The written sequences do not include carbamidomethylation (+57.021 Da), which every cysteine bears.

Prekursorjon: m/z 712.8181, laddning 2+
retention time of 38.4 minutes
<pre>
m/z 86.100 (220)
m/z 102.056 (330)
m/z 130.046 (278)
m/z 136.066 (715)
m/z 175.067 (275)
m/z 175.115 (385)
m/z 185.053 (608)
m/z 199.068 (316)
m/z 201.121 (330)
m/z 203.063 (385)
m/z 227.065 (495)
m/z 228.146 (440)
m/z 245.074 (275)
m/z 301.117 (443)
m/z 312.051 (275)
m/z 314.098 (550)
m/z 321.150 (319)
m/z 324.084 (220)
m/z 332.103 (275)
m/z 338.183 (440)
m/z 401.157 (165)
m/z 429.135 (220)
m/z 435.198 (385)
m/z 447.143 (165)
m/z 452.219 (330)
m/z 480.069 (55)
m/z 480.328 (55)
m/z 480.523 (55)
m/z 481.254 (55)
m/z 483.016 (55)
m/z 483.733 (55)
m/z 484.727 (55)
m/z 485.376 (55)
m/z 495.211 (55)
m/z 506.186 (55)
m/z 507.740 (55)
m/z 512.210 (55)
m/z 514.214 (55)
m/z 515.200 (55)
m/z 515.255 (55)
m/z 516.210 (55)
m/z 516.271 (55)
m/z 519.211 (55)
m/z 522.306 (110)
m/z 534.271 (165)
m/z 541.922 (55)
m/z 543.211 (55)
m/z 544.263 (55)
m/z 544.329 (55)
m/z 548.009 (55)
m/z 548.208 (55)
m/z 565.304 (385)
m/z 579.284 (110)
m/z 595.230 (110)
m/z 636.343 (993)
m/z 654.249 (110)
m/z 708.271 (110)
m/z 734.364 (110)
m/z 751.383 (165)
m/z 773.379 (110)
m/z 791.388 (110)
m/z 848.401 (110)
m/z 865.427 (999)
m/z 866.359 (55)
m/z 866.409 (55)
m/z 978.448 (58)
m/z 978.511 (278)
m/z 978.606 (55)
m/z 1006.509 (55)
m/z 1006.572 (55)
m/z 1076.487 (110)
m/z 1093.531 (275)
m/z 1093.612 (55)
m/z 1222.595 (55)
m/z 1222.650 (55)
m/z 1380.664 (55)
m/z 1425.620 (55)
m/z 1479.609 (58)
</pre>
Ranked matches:
1. DSEDINDALNYR, 99%
Modifications: none | Precursor error: +0.1 ppm | Matched intensity: 62% | Cleavages seen: 10 of 11 | Residues the ladder does not order: D1-S2
Explained peaks: {"102.056": "imm(E)", "175.067": "a2", "175.115": "y1", "185.053": "b2-H2O", "203.063": "b2", "227.065": "internal-ED-H2O", "245.074": "internal-ED", "301.117": "internal-NDA", "314.098": "b3-H2O", "321.150": "y2-NH3", "332.103": "b3", "338.183": "y2", "429.135": "b4-H2O", "435.198": "y3-NH3", "447.143": "b4", "452.219": "y3", "481.254": "y8-NH3^2+", "565.304": "y4", "636.343": "y5", "734.364": "y6-NH3", "751.383": "y6", "848.401": "y7-NH3", "865.427": "y7", "978.511": "y8", "1076.487": "y9-NH3", "1093.531": "y9", "1222.595": "y10"}

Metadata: Protease: trypsin.